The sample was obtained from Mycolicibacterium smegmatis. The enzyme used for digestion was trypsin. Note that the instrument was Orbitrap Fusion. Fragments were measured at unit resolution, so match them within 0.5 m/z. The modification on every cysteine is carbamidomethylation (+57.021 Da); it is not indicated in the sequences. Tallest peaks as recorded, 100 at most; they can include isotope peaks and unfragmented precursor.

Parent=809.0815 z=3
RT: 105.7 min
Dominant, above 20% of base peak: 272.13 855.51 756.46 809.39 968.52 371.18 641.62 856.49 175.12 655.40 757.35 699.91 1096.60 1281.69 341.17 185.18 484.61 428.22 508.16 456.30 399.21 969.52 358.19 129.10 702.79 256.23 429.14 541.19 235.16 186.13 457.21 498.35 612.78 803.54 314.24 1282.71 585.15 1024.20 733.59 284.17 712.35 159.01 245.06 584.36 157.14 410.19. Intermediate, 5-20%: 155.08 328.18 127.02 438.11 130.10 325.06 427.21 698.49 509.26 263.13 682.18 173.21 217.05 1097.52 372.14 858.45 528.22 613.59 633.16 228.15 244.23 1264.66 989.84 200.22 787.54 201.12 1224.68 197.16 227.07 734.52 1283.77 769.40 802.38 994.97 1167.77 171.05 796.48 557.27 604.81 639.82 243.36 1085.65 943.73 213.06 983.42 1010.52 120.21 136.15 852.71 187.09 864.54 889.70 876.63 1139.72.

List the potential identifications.
* FDGPWDELALGGAQLVTFHVPR (confidence 99%)

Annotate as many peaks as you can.
157.14	y1-H2O
159.01	imm(W)
175.12	y1
235.16	a2
245.06	b2-H2O
263.13	b2
272.13	y2
328.18	y5^2
371.18	y3
372.14	y3 M+1
428.22	y12^3 or y7^2
508.16	y4
584.36	y10^2
612.78	y11^2
641.62	y12^2
655.40	y5
733.59	y14^2
756.46	y6
757.35	y6 M+1
855.51	y7
856.49	y7 M+1
968.52	y8
969.52	y8 M+1
1096.60	y9
1097.52	y9 M+1
1139.72	y21^2
1167.77	y10
1224.68	y11
1281.69	y12
1282.71	y12 M+1

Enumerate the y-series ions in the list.
y1, y2, y3, y4, y5, y6, y7, y8, y9, y10, y11, y12, y14 and y21.

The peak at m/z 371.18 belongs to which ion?
m/z 371.18, ion y3, the last 3 residues (VPR), charge 1+.

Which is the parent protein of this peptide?
Phosphohistidine phosphatase (MSMEG_5006, A0R268), residues 145 to 166; the same sequence is also encoded elsewhere (other genes: 1).